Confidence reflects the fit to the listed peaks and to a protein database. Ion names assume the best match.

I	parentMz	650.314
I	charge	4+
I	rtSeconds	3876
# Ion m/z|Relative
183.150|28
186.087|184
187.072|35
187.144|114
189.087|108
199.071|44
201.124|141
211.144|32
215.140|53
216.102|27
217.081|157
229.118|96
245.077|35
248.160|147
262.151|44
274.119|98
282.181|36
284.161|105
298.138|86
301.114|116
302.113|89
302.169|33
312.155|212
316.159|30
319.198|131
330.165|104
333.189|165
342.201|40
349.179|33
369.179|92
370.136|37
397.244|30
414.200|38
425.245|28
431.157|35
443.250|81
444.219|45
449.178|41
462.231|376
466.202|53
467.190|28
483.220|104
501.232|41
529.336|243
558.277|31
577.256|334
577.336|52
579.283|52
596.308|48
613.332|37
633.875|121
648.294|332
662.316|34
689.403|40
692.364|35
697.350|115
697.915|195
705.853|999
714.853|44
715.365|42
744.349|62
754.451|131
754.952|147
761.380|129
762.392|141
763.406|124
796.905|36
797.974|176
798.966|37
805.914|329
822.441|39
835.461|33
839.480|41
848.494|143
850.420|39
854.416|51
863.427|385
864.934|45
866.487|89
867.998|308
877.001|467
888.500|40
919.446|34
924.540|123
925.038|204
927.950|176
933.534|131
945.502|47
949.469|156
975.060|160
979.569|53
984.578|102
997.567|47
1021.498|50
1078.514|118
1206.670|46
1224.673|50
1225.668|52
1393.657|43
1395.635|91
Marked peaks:
- 262.151: y_2 +SR
- 333.189: y_3 +A
- 462.231: y_4 +E
- 577.256: y_5 +D
- 648.294: y_6 +A
- 761.380: y_7 +L
- 945.502: y_9 +LA
- 705.853: y_13 2+
- 762.392: y_14 2+ +L
- 805.914: y_15 2+ +S
- 863.427: y_16 2+ +D
- 927.950: y_17 2+ +E
- 1078.514: y_19 2+ +DW
- 217.081: b_2 +DT
- 330.165: b_3 +I
- 443.250: b_4 +L
- 558.277: b_5 +D
- 744.349: b_6 +W
- 919.446: b_16 2+
- 316.159: y_3-NH3
- 444.219: y_4-H2O
- 1393.657: y_13-NH3
- 697.350: y_13-NH3 2+
- 796.905: y_15-H2O 2+
- 854.416: y_16-H2O 2+
- 199.071: b_2-H2O
- 312.155: b_3-H2O
- 425.245: b_4-H2O
- 189.087: a_2
- 302.169: a_3
- 183.150: internal-LP-CO
- 187.072: internal-AD
- 187.144: internal-TI-CO
- 201.124: internal-SL
- 211.144: internal-LP
- 215.140: internal-TI
- 229.118: internal-LD
- 245.077: internal-ED
- 274.119: internal-DW-CO
- 302.113: internal-DW
- 342.201: internal-ILD
- 431.157: internal-DWE
- 466.202: internal-PD(-h2o)RD
Possible sequences:
* DTILDWEDSLPD(-h2o)RDLALADEASR: 45%
* DTILDWEDSLPDRD(-h2o)LALADEASR: 45%
The site of the modification is ambiguous.
Species: Homo sapiens

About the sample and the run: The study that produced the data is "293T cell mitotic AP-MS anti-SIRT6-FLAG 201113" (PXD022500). Sample source (organism): Homo sapiens. Experimental condition: strain: HEK293T; material: cells; treatment: paclitaxel (mitotic arrest); time: mitosis; medium: DMEM with 10% fetal bovine serum; extract: anti-FLAG immunoprecipitation, in-gel digest. Proteolysis was carried out with trypsin. MS/MS on Q Exactive HF, fragmentation by HCD.